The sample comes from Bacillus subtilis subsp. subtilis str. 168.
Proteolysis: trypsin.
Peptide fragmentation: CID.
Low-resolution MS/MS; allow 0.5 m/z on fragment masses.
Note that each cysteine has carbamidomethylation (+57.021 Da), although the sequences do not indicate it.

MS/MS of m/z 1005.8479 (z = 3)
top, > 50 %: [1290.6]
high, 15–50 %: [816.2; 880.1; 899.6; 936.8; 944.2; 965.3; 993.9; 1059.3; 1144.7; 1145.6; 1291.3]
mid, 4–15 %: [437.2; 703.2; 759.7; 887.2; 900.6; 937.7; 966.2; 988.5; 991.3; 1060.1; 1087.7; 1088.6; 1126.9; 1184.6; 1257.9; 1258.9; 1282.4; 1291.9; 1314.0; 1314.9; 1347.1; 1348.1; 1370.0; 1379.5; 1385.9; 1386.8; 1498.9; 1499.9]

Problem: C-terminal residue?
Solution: K, that is, lysine.

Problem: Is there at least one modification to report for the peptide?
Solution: Modifications to report: none.

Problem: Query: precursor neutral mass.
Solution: Neutral mass: 3014.522 Da; formula: (m/z − 1.00728) × 3.

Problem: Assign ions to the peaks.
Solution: 437.2 is b(4), 759.7 is b(13) 2+, 816.2 is b(14) 2+, 880.1 is b(15) 2+, 899.6 is y(8), 900.6 is y(8) 13C, 936.8 is b(16) 2+, 944.2 is y(25) 3+, 965.3 is b(17) 2+, 993.9 is b(18) 2+, 1059.3 is b(19) 2+, 1087.7 is y(10), 1088.6 is y(10) 13C, 1126.9 is y(20) 2+, 1144.7 is y(11), 1145.6 is y(11) 13C, 1184.6 is y(21) 2+, 1257.9 is y(12), 1258.9 is y(12) 13C, 1290.6 is y(23) 2+, 1314.0 is b(24) 2+, 1347.1 is y(24) 2+, 1385.9 is y(13), 1498.9 is y(14), 1499.9 is y(14) 13C

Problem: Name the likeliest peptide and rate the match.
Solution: VSHLPDDQFLDHIIQLGGMPAELVENK
ID confidence: high

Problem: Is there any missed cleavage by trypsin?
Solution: Missed sites: 0.

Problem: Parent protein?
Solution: Surfactin synthase thioesterase subunit (srfAD, Q08788), residues 124 to 150.